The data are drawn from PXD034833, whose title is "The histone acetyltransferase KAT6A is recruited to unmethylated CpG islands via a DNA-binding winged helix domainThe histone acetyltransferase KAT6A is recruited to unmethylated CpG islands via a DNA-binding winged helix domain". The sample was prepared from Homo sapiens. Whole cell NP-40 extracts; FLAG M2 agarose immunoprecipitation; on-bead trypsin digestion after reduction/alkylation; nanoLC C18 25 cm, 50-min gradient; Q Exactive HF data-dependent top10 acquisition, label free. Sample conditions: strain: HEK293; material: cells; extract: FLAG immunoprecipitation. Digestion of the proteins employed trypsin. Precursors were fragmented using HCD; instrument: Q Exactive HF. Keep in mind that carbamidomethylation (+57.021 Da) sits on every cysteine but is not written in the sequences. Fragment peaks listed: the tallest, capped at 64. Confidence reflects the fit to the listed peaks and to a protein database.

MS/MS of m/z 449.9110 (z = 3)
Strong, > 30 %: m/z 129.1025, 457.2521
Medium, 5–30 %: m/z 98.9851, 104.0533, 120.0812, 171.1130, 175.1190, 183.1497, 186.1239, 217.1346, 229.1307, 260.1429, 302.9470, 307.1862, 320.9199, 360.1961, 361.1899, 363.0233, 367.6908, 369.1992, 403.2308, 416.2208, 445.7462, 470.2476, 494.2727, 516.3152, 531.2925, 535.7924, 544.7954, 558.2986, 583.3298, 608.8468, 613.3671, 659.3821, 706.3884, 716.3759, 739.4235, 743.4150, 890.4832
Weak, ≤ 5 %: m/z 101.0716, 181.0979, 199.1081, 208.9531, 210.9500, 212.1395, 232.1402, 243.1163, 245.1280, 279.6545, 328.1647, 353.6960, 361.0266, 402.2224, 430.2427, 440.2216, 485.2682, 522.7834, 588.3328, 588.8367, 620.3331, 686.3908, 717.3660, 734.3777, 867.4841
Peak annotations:
y1: 175.1190
y3: 360.1961
y4: 457.2521
y4(2+): 229.1307
y5: 558.2986
y5(2+): 279.6545
y6: 686.3908
y7: 743.4150
y8: 890.4832
y8(2+): 445.7462
y9(2+): 494.2727
y10(2+): 544.7954
y11(2+): 608.8468
b2: 260.1429
b3: 361.1899
b3(2+): 181.0979
y4-NH3: 440.2216
y9-H2O(2+): 485.2682
y10-H2O(2+): 535.7924
b2-NH3: 243.1163
internal TP-CO: 171.1130
internal GK: 186.1239
internal TP: 199.1081
internal PF-CO: 217.1346
internal PF: 245.1280
internal PFGK: 430.2427
internal PFGKT: 531.2925
Q immonium: 101.0716
M immonium: 104.0533
F immonium: 120.0812
Shortlist:
#1 MKTPFGKTPGQR, 0.99
Mods: none | Calculated monoisotopic mass: 1346.7129 Da | Intensity explained: 51% | Protein: Spindlin-1 (SPIN1, Q9Y657) | Position in protein: 1-12